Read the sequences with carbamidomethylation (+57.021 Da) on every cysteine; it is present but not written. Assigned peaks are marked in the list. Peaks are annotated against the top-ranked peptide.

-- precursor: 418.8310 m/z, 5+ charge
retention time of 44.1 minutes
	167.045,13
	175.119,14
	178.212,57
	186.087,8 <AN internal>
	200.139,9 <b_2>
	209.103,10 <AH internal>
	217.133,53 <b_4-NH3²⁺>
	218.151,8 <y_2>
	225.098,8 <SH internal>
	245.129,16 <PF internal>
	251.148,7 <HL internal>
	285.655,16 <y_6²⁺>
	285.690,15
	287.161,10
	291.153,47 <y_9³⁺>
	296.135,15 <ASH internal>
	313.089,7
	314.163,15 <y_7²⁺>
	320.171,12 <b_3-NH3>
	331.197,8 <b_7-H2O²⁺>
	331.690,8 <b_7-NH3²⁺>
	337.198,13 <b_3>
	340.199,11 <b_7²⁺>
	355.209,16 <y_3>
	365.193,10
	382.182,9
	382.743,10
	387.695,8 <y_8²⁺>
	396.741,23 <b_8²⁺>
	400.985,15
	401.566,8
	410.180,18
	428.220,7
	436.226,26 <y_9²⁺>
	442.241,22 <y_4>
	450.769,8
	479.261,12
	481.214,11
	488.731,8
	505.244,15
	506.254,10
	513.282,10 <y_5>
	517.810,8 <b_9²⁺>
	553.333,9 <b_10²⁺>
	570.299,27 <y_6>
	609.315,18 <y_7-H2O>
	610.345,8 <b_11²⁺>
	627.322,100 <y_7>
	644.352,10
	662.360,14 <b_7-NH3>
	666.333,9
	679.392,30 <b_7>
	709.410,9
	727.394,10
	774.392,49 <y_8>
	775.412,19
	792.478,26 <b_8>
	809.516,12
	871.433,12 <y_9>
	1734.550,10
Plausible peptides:
* KAHLGTALK(+114.04)ANPFGGASHAK	confident, 99%
Molecular formula: C92H148N30O26
Calculated mass: 2089.1181 Da
Error: +0.2 ppm
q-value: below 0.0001
Residues the ladder does not order: K1-A2, L4-A7, A19-K20

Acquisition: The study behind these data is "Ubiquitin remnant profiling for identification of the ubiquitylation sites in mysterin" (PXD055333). The sample was taken from Homo sapiens. Sample conditions: strain: HEK293T; material: cells; genotype: mysterin RING finger mutant (H4014N) overexpression; extract: K-ε-GG ubiquitin remnant peptide enrichment. The enzyme used for digestion was trypsin. Spectra from Orbitrap Fusion Lumos, fragmentation method HCD.